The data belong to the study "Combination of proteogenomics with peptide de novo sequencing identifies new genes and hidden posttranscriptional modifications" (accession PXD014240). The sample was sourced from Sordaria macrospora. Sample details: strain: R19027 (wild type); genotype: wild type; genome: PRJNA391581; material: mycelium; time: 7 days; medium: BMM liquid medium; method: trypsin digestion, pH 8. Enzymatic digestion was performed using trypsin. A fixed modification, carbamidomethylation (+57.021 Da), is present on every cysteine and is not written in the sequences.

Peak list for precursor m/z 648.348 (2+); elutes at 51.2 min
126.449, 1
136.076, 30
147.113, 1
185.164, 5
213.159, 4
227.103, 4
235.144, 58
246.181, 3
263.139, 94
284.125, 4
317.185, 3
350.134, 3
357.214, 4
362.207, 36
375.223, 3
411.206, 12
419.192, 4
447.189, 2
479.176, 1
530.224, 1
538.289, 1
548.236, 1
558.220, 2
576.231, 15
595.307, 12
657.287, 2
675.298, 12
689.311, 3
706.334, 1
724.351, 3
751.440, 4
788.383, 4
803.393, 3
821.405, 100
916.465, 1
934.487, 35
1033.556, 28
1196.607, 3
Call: VYVLPEGYEVK, near certain
Bond coverage: 9 of 10; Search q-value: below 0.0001; Precursor neutral mass: 1294.681 Da; Stretches of unproven order: V1-Y2
Assigned peaks: 147.11 is y1, 246.18 is y2, 375.22 is y3, 538.29 is y4, 595.31 is y5, 724.35 is y6, 821.41 is y7, 411.21 is y7^2, 934.49 is y8, 1033.56 is y9, 263.14 is b2, 362.21 is b3, 357.21 is y3-H2O, 706.33 is y6-H2O, 803.39 is y7-H2O, 235.14 is a2, 185.16 is internal VL-CO, 213.16 is internal VL, 227.10 is internal PE, 284.13 is internal PEG, 350.13 is internal EGY, 447.19 is internal PEGY, 479.18 is internal EGYE, 576.23 is internal PEGYE, 675.30 is internal PEGYEV, 136.08 is immonium Y